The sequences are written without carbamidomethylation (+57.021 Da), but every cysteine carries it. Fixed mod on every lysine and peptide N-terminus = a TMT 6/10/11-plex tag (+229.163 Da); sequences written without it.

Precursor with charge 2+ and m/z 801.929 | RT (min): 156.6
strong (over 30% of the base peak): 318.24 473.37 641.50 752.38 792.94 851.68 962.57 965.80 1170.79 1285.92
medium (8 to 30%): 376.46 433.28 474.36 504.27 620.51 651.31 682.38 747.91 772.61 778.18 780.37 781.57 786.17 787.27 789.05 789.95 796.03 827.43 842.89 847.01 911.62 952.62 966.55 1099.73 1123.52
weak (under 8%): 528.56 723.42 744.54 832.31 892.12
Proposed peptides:
  QGLLPLTFADPSD - 0.99
Elemental formula: C70[13C]4H116N15[15N]O23
Intensity explained: 57%
From protein: Aconitate hydratase, mitochondrial (Aco2, Q99KI0)
Position in protein: 702-714
Cleavage: one end was not made by the enzyme
Peak identities: y_3 at 318.24 | y_4 at 433.28 | y_5 at 504.27 | b_3 at 528.56 | b_4 at 641.50 | y_6 at 651.31 | y_7 at 752.38 | precursor-H2O²⁺ at 792.94 | b_6 at 851.68 | b_7 at 952.62 | y_9 at 962.57 | b_8 at 1099.73 | b_9 at 1170.79 | b_10 at 1285.92

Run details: The sample comes from Mus musculus. Experimental condition: strain: Diversity Outbred; material: heart; mixed in run: 10 mice of ages 6, 12 and 18 months, both sexes. Enzyme used for proteolysis: trypsin. How were the spectra acquired? On Orbitrap Fusion, using CID. Fragment masses are of low resolution, good to about 0.5 m/z.